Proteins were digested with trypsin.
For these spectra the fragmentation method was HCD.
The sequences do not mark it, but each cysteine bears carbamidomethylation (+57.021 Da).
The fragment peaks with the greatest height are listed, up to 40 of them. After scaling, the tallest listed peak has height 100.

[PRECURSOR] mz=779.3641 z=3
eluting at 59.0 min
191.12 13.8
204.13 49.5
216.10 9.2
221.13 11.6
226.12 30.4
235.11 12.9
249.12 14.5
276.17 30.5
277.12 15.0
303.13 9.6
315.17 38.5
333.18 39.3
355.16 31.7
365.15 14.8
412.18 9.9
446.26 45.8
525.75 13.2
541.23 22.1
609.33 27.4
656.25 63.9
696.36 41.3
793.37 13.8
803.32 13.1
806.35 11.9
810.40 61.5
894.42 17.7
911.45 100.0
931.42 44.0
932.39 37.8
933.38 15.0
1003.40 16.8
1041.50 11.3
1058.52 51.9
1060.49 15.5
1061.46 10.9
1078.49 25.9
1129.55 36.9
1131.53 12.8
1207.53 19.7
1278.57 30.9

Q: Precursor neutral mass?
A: That works out to 2335.070 Da: (m/z − 1.00728) × 3.

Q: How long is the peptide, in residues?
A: The peptide is 20 residues long.

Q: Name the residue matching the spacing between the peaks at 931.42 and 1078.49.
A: The interval measures 147.07 and matches phenylalanine (F), residue mass 147.07.

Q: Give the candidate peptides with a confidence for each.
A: {"FKPQEGEDFEAFTNSYLEGK": "confident, 99%"}

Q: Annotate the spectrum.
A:
204.13  y_2+
333.18  y_3+
446.26  y_4+
609.33  y_5+
696.36  y_6+
810.40  y_7+
911.45  y_8+
1058.52  y_9+
1129.55  y_10+
276.17  b_2+
931.42  b_8+
1078.49  b_9+
1207.53  b_10+
1278.57  b_11+
315.17  y_3-H2O+
793.37  y_7-NH3+
894.42  y_8-NH3+
1041.50  y_9-NH3+
1061.46  b_9-NH3+
216.10  internal TN
221.13  internal FT-CO
226.12  internal PQ
249.12  internal FT
277.12  internal FE
303.13  internal TNS
355.16  internal PQE
365.15  internal NSY
412.18  internal PQEG
541.23  internal PQEGE
656.25  internal PQEGED